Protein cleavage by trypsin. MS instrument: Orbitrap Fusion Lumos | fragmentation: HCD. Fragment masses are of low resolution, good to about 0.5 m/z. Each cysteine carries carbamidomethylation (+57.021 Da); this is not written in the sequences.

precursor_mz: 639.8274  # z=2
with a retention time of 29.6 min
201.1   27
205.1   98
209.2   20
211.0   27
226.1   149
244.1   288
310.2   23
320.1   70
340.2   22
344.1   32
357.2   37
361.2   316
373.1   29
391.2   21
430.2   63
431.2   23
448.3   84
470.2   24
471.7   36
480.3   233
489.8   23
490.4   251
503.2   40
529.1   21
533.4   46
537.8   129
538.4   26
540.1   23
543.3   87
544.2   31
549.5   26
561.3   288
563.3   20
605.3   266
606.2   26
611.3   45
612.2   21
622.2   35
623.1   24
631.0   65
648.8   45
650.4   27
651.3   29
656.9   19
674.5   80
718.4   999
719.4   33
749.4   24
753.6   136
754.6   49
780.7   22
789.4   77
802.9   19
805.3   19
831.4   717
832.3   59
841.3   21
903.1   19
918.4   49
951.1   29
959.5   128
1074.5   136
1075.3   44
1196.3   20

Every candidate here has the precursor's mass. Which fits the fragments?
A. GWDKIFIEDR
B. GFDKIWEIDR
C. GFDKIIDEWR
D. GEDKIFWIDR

C; GFDKIIDEWR. Matching the b and y ions to the spectrum gives 4 for A, 11 for B, 17 for C and 4 for D.

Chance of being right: 99%
Peak labels: b(2) = 205.1 | b(3) = 320.1 | y(2)-NH3 = 344.1 | y(2) = 361.2 | b(4)-H2O = 430.2 | b(4) = 448.3 | y(7) 2+ = 480.3 | y(3) = 490.4 | a(5) = 533.4 | y(8) 2+ = 537.8 | b(5)-H2O = 543.3 | b(5) = 561.3 | y(4) = 605.3 | y(4) isotope = 606.2 | y(9) 2+ = 611.3 | precursor-H2O 2+ = 631.0 | b(6) = 674.5 | y(5) = 718.4 | y(5) isotope = 719.4 | b(7) = 789.4 | y(6) = 831.4 | y(6) isotope = 832.3 | b(8) = 918.4 | y(7) = 959.5 | y(8) = 1074.5 | y(8) isotope = 1075.3